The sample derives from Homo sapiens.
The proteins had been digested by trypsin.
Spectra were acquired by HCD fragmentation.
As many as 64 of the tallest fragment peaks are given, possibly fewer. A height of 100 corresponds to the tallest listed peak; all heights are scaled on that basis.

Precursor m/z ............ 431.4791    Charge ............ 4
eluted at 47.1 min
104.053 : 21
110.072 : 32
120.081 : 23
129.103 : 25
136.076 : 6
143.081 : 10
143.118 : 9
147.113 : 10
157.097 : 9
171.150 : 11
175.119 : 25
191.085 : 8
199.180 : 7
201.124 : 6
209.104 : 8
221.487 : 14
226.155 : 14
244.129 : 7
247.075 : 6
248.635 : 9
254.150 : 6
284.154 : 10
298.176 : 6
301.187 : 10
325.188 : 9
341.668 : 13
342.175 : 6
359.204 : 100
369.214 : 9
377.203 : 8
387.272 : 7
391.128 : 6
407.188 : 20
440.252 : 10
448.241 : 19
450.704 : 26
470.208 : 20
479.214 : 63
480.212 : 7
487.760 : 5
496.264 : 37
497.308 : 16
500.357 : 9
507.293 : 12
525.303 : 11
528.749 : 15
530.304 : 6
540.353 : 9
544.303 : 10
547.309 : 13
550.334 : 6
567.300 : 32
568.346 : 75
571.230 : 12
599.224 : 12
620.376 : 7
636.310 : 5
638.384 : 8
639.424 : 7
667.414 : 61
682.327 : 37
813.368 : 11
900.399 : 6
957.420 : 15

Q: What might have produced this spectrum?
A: KPSIAAVVGSMDAHPSR
Confidence: confident, 99%

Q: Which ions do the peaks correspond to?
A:
imm(M): 104.05
imm(H): 110.07
internal AA: 143.08
b3(2+): 157.10
y1: 175.12
internal SI: 201.12
internal AH: 209.10
b2: 226.16
internal VGS: 244.13
internal MD: 247.08
y4(2+): 248.64
y5(2+): 284.15
internal PSI: 298.18
y6(2+): 341.67
y3-NH3: 342.18
y3: 359.20
internal PSIA: 369.21
internal GSMD: 391.13
y7(2+): 407.19
internal PSIAA: 440.25
y8(2+): 450.70
y9-H2O(2+): 470.21
y9(2+): 479.21
y4: 496.26
b5: 497.31
y10(2+): 528.75
a6: 540.35
b6-H2O: 550.33
y5: 567.30
b6: 568.35
a7: 639.42
b7: 667.41
y6: 682.33
y7: 813.37
y8: 900.40
y9: 957.42

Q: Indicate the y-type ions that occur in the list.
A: y1, y3, y4, y5, y6, y7, y8, y9 and y10.